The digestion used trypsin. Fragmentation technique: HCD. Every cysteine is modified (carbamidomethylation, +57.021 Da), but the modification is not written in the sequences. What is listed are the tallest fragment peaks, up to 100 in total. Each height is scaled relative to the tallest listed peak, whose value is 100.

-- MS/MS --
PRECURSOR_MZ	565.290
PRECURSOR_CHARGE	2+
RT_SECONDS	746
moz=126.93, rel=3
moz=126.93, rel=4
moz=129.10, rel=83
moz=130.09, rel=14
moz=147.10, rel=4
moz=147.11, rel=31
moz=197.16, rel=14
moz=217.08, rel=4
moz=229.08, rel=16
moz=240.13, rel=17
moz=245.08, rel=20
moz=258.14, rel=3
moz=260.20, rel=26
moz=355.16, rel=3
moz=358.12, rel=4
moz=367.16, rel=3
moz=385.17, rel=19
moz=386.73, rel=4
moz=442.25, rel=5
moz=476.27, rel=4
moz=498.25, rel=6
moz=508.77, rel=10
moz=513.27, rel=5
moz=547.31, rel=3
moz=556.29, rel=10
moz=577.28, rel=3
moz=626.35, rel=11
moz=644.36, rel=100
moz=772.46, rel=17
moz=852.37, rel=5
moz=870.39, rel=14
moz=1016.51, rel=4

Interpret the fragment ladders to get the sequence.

Precursor: m/z 565.290; charge: 2+; neutral mass: 1128.565 Da.

For the y series, read from the C-terminus and start from water plus a proton (19.018):
y1 147.11: +128.09 = K
y2 260.20: +113.09 = L/I
y4 476.27: +216.07 = possibly D + T, or E + S (order not shown)
y5 547.31: +71.04 = A
y6 644.36: +97.05 = P
y7 772.46: +128.10 = K
Remaining mass between the last y ion and MH+: 357.11 = a stretch of undetermined residues

b series, N-terminal residue first, counted from a proton (1.007):
b2 229.08: +228.07 = a mass that would fit N + N
b3 358.12: +129.04 = E
b ion 870.39: +512.27 = a stretch of undetermined residues
MH+ minus water minus the last b ion: 241.17 = possibly K + L/I (order not shown)

Together the steps give [gap 228.07]EKPA[gap 216.07]LK, with each open stretch written as its mass. Leu and Ile weigh the same, so both are written L.

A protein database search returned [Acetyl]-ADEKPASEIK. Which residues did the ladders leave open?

[Acetyl]-AD accounts for the 228.07 gap (calc. 228.075).
SE accounts for the 216.07 gap (calc. 216.075).
Whole peptide: calculated 1128.566 Da, measured 1128.565.

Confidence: 99%
Marked peaks: y6 at 644.36 | y1-H2O at 129.10 | y1 at 147.11 | y2 at 260.20 | int DE at 245.08 | int PASE at 385.17 | int EK-H2O at 240.13 | y7 at 772.46 | b2 at 229.08 | y1-NH3 at 130.09 | b8 at 870.39 | y6-H2O at 626.35 | p-H2O^2+ at 556.29 | y9^2+ at 508.77 | int PASEI at 498.25 | y8-H2O^2+ at 442.25 | b8-H2O at 852.37 | int SE at 217.08 | y4 at 476.27 | y7^2+ at 386.73 | b3 at 358.12 | y5 at 547.31 | int EK at 258.14